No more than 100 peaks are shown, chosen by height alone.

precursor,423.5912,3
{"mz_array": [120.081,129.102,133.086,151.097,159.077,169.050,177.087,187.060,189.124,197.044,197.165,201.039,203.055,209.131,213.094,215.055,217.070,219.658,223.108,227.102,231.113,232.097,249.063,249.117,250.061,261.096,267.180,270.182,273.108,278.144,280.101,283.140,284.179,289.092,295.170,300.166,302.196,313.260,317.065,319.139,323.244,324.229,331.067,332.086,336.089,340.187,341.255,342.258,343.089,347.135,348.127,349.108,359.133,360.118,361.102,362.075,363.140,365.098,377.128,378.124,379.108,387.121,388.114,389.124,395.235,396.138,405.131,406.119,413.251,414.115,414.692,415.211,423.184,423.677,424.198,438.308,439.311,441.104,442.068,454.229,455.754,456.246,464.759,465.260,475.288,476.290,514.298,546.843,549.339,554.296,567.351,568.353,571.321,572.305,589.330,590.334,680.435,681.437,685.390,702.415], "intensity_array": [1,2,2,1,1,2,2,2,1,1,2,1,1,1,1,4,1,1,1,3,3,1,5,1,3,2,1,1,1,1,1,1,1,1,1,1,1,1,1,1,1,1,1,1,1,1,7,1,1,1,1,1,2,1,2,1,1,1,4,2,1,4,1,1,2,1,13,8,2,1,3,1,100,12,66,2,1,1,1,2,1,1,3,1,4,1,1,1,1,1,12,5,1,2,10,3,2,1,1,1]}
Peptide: KVIPELNGKLTG
ID confidence: very high, 99%
Modifications: none
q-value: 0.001
Protein: Glyceraldehyde-3-phosphate dehydrogenase (GAPDH, P04406)
Location: 219-230
Measured neutral mass: 1267.752 Da
Fragment matches: y2-H2O (159.08) | y2 (177.09) | b4(2+) (219.66) | b5(2+) (284.18) | y6(2+) (295.17) | int. NGK (300.17) | a3 (313.26) | b3-H2O (323.24) | b3-NH3 (324.23) | int. IPE (340.19) | b3 (341.26) | b3 M+1 (342.26) | int. LNGK (413.25) | b4 (438.31) | b4 M+1 (439.31) | int. PELN (454.23) | y9-H2O(2+) (455.75) | y9-NH3(2+) (456.25) | y9(2+) (464.76) | y9(2+) M+1 (465.26) | y5 (475.29) | y5 M+1 (476.29) | b10(2+) (546.84) | b5-H2O (549.34) | b5 (567.35) | b5 M+1 (568.35) | y6-H2O (571.32) | y6-NH3 (572.31) | y6 (589.33) | y6 M+1 (590.33) | b6 (680.44) | b6 M+1 (681.44) | y7-NH3 (685.39) | y7 (702.42)

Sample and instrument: The sample was prepared from Homo sapiens. Sample details: strain: A375; material: melanoma cells; genotype: wild type; extract: MHC class I immunopeptides (mild acid elution); method: Orbitrap Astral, data dependent acquisition. The peptides were not produced by a protease digestion step. Frag. method: HCD.